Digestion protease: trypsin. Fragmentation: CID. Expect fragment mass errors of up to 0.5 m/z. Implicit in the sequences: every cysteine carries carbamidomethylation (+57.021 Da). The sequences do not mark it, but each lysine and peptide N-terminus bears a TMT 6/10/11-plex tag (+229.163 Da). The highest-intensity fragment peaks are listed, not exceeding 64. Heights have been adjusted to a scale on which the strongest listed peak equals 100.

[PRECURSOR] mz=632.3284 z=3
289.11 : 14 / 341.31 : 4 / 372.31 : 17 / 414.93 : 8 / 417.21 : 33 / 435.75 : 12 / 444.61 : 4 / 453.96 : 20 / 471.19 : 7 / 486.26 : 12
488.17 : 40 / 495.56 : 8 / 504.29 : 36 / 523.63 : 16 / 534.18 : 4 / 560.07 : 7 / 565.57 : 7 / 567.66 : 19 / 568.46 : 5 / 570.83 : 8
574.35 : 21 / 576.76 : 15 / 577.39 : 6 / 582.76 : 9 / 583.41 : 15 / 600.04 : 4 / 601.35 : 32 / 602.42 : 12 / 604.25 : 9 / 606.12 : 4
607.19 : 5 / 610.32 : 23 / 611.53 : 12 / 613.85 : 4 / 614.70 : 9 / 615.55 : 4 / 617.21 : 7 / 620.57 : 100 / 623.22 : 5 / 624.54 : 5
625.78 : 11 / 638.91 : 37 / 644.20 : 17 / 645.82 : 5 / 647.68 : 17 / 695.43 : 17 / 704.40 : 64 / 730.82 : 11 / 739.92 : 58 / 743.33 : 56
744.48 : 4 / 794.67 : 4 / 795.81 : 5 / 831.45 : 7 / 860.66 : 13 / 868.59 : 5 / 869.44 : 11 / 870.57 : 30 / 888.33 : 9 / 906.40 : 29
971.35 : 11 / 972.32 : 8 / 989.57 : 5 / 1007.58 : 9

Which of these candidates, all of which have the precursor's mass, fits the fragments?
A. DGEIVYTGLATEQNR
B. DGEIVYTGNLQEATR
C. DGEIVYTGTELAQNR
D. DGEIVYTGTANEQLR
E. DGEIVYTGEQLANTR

Best fit: C

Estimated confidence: 0.99
Fragment matches: 289.11: y2+ | 372.31: b5++ | 417.21: y3+ | 435.75: y8-H2O++ | 444.61: y8++ | 471.19: y4-NH3+ | 486.26: y9-H2O++ | 488.17: y4+ | 504.29: b7++ | 574.35: b9-H2O++ | 576.76: y10++ | 583.41: b9++ | 601.35: y5+ | 602.42: y5+ 13C | 617.21: y11-H2O++ | 638.91: b10-H2O++ | 644.20: b4+ | 647.68: b10++ | 695.43: b11-H2O++ | 704.40: b11++ | 730.82: b12-H2O++ | 739.92: b12++ | 743.33: b5+ | 744.48: b5+ 13C | 831.45: y7+ | 888.33: y8+ or b6-H2O+ | 906.40: b6+ | 1007.58: b7+